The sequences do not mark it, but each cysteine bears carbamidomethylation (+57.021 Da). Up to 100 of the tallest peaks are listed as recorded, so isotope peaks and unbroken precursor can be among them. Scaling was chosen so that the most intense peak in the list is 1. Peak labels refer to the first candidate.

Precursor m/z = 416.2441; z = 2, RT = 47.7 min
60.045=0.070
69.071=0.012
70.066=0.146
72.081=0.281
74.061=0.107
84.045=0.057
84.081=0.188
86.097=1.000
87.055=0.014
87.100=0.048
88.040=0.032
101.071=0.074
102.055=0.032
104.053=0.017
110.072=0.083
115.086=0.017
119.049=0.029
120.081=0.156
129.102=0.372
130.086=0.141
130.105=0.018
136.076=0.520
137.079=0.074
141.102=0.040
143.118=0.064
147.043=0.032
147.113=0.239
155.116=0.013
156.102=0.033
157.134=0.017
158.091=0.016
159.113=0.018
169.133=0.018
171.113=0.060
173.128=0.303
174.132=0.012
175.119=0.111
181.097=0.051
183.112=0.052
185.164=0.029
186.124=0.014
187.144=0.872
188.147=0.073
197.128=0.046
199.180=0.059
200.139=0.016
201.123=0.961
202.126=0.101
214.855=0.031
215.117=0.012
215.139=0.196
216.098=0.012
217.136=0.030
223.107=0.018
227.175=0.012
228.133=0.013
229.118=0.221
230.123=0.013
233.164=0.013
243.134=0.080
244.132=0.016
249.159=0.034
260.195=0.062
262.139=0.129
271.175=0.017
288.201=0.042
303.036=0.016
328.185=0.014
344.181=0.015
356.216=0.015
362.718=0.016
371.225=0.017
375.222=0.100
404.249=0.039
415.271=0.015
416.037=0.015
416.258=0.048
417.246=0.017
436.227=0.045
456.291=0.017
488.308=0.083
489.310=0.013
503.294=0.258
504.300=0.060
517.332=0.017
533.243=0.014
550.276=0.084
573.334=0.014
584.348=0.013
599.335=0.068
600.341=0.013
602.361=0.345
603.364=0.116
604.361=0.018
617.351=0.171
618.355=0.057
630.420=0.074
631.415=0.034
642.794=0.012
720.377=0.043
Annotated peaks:
147.113 → y1
262.139 → y2
375.222 → y3
488.308 → y4
617.351 → y5
215.139 → b2
344.181 → b3
129.102 → y1-H2O
130.086 → y1-NH3
244.132 → y2-H2O
599.335 → y5-H2O
197.128 → b2-H2O
74.061 → a1
187.144 → a2
356.216 → LEL internal
84.045 → imm E-H2O
84.081 → imm K-NH3
86.097 → imm L/I
88.040 → imm D
102.055 → imm E
87.100 → imm L/I M+1
130.105 → y1-H2O M+1
188.147 → a2 M+1
489.310 → y4 M+1
600.341 → y5-H2O M+1
618.355 → y5 M+1
Assignment: TLELLDK
Estimated probability: 0.99
Modified residues: none; Formula: C37H66N8O13; Theoretical neutral mass: 830.4749 Da; Mass error: -1.5 ppm; From protein: T-complex protein 1 subunit zeta (100116924, A0A7M7G7V0); Organism: Nasonia vitripennis; Observed mass: 830.474 Da; Order not shown by the fragments: T1-L2

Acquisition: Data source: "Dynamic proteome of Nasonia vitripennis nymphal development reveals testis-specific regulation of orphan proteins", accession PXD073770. The analysed material came from Nasonia vitripennis. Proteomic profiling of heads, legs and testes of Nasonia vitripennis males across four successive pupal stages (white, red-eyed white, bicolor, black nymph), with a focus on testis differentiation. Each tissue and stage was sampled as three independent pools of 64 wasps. The digestion used trypsin. The spectra were recorded on Q Exactive HF.